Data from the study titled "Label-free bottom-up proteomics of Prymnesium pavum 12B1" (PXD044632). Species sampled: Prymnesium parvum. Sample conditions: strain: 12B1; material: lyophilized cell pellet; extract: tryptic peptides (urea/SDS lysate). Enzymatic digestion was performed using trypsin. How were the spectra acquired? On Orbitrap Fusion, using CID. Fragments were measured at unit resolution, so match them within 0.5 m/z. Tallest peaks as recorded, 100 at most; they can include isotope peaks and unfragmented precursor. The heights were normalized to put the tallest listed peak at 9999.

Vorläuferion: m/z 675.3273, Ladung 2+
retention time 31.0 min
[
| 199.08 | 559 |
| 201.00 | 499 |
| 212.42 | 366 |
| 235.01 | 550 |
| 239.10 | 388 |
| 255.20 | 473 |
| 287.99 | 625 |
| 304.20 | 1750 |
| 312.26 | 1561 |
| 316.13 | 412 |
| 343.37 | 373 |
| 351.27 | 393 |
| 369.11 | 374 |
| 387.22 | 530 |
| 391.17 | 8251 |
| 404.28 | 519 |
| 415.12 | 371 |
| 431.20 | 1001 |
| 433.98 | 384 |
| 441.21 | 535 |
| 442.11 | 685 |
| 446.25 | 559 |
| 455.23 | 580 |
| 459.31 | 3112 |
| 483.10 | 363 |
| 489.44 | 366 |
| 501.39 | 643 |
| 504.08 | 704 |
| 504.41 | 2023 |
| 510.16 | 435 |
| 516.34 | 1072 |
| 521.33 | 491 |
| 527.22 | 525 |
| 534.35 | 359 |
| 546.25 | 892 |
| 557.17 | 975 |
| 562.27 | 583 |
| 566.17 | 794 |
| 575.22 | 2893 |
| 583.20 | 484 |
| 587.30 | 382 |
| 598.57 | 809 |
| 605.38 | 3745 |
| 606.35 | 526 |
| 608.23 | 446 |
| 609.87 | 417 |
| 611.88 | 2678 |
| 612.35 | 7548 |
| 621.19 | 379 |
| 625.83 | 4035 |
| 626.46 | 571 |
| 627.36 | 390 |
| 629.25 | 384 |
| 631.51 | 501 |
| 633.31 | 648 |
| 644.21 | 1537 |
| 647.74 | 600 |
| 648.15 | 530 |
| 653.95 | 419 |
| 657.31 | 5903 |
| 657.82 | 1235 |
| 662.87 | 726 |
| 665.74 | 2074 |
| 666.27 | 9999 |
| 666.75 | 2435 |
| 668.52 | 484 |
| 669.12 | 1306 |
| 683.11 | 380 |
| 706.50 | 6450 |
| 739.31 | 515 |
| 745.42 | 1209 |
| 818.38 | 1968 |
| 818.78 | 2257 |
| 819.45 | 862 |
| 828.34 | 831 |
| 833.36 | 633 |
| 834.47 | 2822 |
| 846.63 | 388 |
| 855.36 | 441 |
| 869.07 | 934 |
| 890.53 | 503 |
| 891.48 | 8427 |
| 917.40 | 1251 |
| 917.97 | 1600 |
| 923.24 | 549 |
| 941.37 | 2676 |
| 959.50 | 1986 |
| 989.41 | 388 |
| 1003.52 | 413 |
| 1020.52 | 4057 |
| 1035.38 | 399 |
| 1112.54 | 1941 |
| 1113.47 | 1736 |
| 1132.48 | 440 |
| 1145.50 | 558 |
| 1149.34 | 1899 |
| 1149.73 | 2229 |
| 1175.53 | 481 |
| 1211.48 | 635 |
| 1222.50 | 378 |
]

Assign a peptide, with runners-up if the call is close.
VTEEGQTTLSER
Assignment confidence: firm
Could also be: none

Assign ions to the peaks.
y2: 304.20
y3: 391.17
y4: 504.41
y5: 605.38
y6: 706.50
y7: 834.47
y8: 891.48
y8++: 446.25
y9: 1020.52
y10++: 575.22
y11++: 625.83
b4: 459.31
b5: 516.34
b6: 644.21
b7: 745.42
b9: 959.50
b11: 1175.53
y9-NH3: 1003.52
b3-H2O: 312.26
b4-H2O: 441.21
b8-H2O: 828.34
a4: 431.20
a8: 818.38
parent-H2O++: 666.27
y5 13C: 606.35

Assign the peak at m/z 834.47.
The ion y7 accounts for m/z 834.47: the last 7 residues (QTTLSER), charge 1+.

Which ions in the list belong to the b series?
b4, b5, b6, b7, b9 and b11.

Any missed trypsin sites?
None were missed.